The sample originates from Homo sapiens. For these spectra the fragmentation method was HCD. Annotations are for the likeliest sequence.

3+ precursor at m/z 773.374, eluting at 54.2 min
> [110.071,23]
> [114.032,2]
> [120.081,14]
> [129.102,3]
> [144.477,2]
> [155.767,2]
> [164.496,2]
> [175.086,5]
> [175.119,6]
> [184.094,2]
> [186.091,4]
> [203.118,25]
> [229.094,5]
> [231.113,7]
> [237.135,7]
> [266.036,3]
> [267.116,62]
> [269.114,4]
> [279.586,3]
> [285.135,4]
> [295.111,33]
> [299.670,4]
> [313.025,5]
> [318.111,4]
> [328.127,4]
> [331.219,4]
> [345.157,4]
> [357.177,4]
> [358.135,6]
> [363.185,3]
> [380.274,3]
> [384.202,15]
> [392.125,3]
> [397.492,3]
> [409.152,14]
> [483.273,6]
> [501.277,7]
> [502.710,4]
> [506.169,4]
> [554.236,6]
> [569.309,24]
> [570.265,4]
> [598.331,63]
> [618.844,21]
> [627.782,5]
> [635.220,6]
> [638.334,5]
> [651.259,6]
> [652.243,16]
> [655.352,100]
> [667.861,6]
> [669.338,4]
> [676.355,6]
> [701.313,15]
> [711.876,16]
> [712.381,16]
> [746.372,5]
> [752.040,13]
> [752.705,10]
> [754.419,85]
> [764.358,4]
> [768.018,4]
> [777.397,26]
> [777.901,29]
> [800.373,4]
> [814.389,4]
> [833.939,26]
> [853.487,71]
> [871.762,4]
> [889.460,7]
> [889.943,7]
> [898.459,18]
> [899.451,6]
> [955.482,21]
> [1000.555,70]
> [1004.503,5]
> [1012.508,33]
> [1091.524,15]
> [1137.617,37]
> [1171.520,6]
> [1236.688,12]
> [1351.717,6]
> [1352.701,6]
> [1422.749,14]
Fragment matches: 175.119 is y1 +R; 501.277 is y5; 598.331 is y6 +P; 299.670 is y6^2+; 655.352 is y7 +G; 754.419 is y8 +V; 853.487 is y9 +V; 1000.555 is y10 +F; 1137.617 is y11 +H; 569.309 is y11^2+; 1236.688 is y12 +V; 618.844 is y12^2+; 1351.717 is y13 +D; 676.355 is y13^2+; 1422.749 is y14 +A; 711.876 is y14^2+; 777.397 is y15^2+ +M; 833.939 is y16^2+ +L; 898.459 is y17^2+ +E; 955.482 is y18^2+ +N; 1012.508 is y19^2+ +N; 295.111 is b2 +M[Oxidation]F; 409.152 is b3 +N; 652.243 is b5 +NE; 889.460 is y17-H2O^2+; 889.943 is y17-NH3^2+; 231.113 is b2-CH4SO; 345.157 is b3-CH4SO; 392.125 is b3-NH3; 506.169 is b4-NH3; 267.116 is a2; 752.040 is p-CH4SO^3+; 229.094 is int. NN; 237.135 is int. VH; 285.135 is int. HF; 318.111 is int. MAD; 357.177 is int. NEL; 358.135 is int. NNE; 384.202 is int. VHF; 483.273 is int. VHFV; 110.071 is H immonium; 120.081 is F immonium; 712.381 is y14^2+ iso1; 777.901 is y15^2+ iso1
Best match: M[Oxidation]FNNELMADVHFVVGPPGATR
Estimated probability: 99%
Modified residues: oxidation on M1
Molecular formula: C102H156N28O30S2
Theoretical neutral mass: 2317.0984 Da
Intensity explained: 82%
Residues whose order the peaks leave open: M1-F2, P17-T20